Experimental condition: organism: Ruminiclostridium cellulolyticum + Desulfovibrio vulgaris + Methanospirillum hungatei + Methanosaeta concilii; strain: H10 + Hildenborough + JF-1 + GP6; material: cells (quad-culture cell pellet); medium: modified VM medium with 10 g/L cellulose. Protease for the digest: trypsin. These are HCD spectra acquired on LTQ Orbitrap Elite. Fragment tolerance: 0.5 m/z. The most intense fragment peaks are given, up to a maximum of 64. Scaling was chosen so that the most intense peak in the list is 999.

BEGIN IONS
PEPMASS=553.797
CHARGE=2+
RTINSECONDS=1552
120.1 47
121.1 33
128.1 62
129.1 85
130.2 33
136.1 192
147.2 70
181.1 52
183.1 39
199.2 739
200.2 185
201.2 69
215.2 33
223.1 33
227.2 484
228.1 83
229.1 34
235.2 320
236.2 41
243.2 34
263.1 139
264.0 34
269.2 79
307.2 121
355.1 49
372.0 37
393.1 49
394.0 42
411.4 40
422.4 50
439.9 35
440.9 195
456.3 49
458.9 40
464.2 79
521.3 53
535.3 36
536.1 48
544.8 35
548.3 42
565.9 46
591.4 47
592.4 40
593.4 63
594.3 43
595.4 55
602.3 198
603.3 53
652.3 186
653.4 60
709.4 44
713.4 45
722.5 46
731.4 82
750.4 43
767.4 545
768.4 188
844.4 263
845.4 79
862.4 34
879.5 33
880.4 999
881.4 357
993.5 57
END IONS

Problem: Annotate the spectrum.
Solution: 464.2 y4; 595.4 y5 +M; 652.3 y6 +G; 767.4 y7 +D; 880.4 y8 +L; 440.9 y8^2; 993.5 y9 +I; 227.2 b2 +II; 750.4 y7-NH3; 862.4 y8-H2O; 199.2 a2; 544.8 prec-H2O^2; 653.4 y6 M+1; 768.4 y7 M+1; 881.4 y8 M+1

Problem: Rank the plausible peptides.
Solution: IILDGMSTTR
Match confidence: 99%

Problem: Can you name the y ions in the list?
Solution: y4, y5, y6, y7, y8 and y9.

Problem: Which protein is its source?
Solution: RNA methyltransferase, TrmH family, group 3 (Ccel_3320, B8I153, Ruminiclostridium cellulolyticum), residues 126 to 135.

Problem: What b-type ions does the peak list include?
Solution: b2.